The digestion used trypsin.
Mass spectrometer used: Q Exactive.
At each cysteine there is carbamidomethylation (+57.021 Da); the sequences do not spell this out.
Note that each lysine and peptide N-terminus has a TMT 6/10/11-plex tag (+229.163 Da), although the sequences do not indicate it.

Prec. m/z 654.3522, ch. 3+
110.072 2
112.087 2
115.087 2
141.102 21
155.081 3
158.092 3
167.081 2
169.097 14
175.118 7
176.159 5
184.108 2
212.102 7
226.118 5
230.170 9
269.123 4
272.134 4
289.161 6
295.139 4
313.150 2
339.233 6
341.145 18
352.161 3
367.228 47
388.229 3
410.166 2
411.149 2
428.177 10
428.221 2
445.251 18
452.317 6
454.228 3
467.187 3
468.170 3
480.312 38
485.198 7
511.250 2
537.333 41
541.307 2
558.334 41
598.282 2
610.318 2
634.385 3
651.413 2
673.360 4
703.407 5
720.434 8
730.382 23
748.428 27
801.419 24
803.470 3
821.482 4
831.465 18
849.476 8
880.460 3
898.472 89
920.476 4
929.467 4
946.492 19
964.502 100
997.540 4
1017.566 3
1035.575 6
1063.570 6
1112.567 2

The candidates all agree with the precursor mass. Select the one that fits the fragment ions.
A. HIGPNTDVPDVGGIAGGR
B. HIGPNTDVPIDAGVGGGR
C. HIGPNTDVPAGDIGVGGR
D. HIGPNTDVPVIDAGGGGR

Chosen: C (HIGPNTDVPAGDIGVGGR). Count the b and y ions that match: 14 for A, 16 for B, 19 for C and 15 for D.

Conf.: 0.99
Annotated peaks:
y(1) 175.118
y(3) 289.161
y(4) 388.229
y(5) 445.251
y(6) 558.334
y(7) 673.360
y(8) 730.382
y(9) 801.419
y(10) 898.472
y(11) 997.540
y(12) 1112.567
b(1) 367.228
b(2) 480.312
b(3) 537.333
b(4) 634.385
b(5) 748.428
b(6) 849.476
b(7) 964.502
b(8) 1063.570
y(1)-NH3 158.092
y(3)-NH3 272.134
y(5)-NH3 428.221
y(6)-NH3 541.307
y(10)-H2O 880.460
b(6)-H2O 831.465
b(7)-H2O 946.492
a(1) 339.233
a(2) 452.317
a(5) 720.434
a(6) 821.482
a(8) 1035.575
internal-PA-CO 141.102
internal-GP 155.081
internal-PA 169.097
internal-PN-CO 184.108
internal-PN 212.102
internal-PAG 226.118
internal-GPN 269.123
internal-PNT-H2O 295.139
internal-PNT 313.150
internal-PAGD 341.145
internal-PNTD 428.177
internal-PAGDI 454.228
internal-PAGDIG 511.250
immonium H 110.072
immonium R-NH3 112.087
intact tag 230.170